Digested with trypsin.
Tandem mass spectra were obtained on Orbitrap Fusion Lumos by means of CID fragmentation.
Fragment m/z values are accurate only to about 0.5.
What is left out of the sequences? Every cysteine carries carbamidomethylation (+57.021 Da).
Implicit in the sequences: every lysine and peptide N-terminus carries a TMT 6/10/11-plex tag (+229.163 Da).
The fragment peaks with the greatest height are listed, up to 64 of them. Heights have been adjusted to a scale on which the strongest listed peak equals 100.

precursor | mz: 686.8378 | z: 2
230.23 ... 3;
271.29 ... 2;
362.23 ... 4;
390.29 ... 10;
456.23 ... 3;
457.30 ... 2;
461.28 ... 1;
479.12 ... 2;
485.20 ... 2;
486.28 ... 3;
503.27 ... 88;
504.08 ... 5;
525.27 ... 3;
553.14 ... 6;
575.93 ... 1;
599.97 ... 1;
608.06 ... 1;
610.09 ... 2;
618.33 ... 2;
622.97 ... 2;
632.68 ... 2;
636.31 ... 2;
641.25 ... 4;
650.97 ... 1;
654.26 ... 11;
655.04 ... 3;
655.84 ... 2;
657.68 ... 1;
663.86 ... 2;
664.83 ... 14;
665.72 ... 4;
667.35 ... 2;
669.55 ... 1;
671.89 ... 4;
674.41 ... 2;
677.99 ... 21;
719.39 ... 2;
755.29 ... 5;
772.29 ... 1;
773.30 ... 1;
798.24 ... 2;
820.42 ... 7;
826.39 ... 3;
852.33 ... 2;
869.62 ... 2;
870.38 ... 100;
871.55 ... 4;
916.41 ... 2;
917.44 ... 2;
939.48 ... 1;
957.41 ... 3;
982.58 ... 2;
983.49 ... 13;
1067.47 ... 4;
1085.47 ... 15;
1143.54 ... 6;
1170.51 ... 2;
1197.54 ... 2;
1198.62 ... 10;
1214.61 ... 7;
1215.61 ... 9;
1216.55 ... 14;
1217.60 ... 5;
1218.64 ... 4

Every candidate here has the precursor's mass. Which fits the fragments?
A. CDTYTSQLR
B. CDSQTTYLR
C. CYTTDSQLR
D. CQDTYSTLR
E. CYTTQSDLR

Answer C: CYTTDSQLR.

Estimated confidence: 99%
Peak assignments:
mz,ion
362.23,a1
390.29,b1
485.20,y4-H2O
486.28,y4-NH3
503.27,y4
504.08,y4 iso1
525.27,a2
553.14,b2
618.33,y5
636.31,b3-H2O
654.26,b3
677.99,precursor-H2O^2
719.39,y6
755.29,b4
820.42,y7
852.33,b5-H2O
870.38,b5
871.55,b5 iso1
957.41,b6
983.49,y8
1067.47,b7-H2O
1085.47,b7
1198.62,b8